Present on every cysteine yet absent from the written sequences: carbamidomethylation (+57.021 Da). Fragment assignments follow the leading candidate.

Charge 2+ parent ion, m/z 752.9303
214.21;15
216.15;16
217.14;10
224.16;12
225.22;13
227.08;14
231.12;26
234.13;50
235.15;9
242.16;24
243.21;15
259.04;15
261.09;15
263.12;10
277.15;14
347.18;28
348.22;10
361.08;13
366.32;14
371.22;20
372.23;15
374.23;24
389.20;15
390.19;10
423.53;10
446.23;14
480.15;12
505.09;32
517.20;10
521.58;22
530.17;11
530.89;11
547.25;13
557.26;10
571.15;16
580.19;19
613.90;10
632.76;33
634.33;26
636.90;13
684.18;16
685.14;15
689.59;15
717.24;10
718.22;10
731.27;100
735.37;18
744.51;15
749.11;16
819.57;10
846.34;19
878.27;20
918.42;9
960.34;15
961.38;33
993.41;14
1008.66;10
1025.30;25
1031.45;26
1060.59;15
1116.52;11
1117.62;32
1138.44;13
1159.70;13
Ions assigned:
| m/z | ion |
|---|---|
| 234.13 | y2 +SK |
| 347.18 | y3 +L |
| 547.25 | y5 +TV |
| 684.18 | y6 +H |
| 960.34 | y8 +FE |
| 1116.52 | y10 +GV |
| 632.76 | y11++ +F |
| 242.16 | b2 +KI |
| 389.20 | b3 +F |
| 216.15 | y2-H2O |
| 224.16 | b2-H2O |
| 225.22 | b2-NH3 |
| 371.22 | b3-H2O |
| 214.21 | a2 |
| 361.08 | a3 |
| 446.23 | y4 or b4 |
Peptide call: KIFGVFEHTVLSK
How sure: 99%
Formula: C72H113N17O18
Monoisotopic mass: 1503.8449 Da
Precursor mass error: +0.7 ppm
Matched intensity: 27%
From protein: Homoserine O-acetyltransferase (metAA, P54167)

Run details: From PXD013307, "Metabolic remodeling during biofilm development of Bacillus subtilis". Sampled organism(s): Bacillus subtilis subsp. subtilis NCIB 3610 = ATCC 6051 = DSM 10. Conditions of this sample: strain: NCIB 3610; material: pellicle biofilm cells; time: 28 h. Protein cleavage by trypsin. The experiment used HCD for fragmentation. Fragment tolerance: 0.5 m/z.